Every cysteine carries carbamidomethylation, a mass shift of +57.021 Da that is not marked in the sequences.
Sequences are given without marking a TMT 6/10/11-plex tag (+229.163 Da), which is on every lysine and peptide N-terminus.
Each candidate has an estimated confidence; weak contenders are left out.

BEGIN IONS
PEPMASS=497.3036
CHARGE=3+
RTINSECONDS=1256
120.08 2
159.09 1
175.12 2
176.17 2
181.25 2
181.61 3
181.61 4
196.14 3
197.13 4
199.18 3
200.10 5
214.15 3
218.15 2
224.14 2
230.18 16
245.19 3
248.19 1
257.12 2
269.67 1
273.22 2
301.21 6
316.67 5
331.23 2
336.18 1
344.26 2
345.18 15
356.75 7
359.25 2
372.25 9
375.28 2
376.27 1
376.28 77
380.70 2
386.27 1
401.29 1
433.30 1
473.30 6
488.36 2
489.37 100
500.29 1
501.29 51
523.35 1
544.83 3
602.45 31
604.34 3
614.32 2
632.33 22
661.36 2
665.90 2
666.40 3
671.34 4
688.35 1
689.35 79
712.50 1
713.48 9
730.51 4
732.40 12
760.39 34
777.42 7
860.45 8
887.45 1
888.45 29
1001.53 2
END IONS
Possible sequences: {"AAEMGAQIIK": "99%"}
Chemical formula: C60[13C]8H118N14[15N]2O18S | Precursor error: +10.0 ppm | Cleavages seen: 9 of 9 | From protein: 3-hydroxy-5-phosphonooxypentane-2,4-dione thiolase (lsrF, P76143) | Position in protein: 194-203 | Neutral mass: 1488.889 Da | Order not shown by the fragments: none
Fragment matches:
200.10  int(AQ)
245.19  y2++
273.22  a1
301.21  b1
344.26  a2
359.25  y1-NH3
372.25  b2
376.28  y1
473.30  a3
489.37  y2
501.29  b3
602.45  y3
604.34  a4
614.32  b4-H2O
632.33  b4
661.36  a5
671.34  b5-H2O
689.35  b5
712.50  y4-H2O
713.48  y4-NH3
730.51  y4
732.40  a6
760.39  b6
860.45  a7
888.45  b7
1001.53  b8

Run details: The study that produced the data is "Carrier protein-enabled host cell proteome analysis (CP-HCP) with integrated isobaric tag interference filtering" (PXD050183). Taxon: Escherichia coli. Sample conditions: strain: DH5-alpha; material: cell lysate digest; medium: LB broth. The protein sample was treated with trypsin for digestion. MS2 spectra: HCD, acquired on Orbitrap Fusion.